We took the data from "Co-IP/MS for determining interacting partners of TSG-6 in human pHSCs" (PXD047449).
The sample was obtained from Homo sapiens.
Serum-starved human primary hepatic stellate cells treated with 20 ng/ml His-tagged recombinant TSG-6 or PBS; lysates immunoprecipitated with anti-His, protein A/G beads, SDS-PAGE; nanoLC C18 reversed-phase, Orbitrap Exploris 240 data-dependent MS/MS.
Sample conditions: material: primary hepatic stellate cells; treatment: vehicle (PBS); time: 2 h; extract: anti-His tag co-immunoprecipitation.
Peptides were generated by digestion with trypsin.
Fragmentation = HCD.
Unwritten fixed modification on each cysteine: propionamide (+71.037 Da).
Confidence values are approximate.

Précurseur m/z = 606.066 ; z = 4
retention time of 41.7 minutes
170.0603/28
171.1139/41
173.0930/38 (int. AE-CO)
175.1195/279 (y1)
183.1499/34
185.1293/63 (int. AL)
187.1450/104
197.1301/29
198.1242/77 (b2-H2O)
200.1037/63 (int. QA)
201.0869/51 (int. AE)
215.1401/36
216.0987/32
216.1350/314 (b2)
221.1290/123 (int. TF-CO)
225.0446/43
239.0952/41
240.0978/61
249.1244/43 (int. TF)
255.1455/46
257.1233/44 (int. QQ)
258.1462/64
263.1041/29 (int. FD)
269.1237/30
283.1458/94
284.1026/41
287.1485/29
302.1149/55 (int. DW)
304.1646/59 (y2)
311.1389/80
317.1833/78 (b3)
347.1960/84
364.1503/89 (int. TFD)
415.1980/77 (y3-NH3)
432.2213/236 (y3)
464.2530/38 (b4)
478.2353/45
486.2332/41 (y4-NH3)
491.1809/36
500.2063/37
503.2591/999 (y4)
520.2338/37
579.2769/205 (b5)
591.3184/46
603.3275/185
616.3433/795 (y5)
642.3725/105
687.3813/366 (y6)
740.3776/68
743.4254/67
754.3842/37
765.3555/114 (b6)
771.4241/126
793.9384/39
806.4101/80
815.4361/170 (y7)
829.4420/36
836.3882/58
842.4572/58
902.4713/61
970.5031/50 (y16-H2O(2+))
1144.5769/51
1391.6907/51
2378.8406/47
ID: SKTFDWAEFRPIQQALAQER, probability 99%
Chemical formula: C109H165N31O32; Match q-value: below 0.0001; From protein: Myosin phosphatase Rho-interacting protein (MPRIP, Q6WCQ1); Organism: Homo sapiens; Order taken from the database: S1-K2, A7-Q13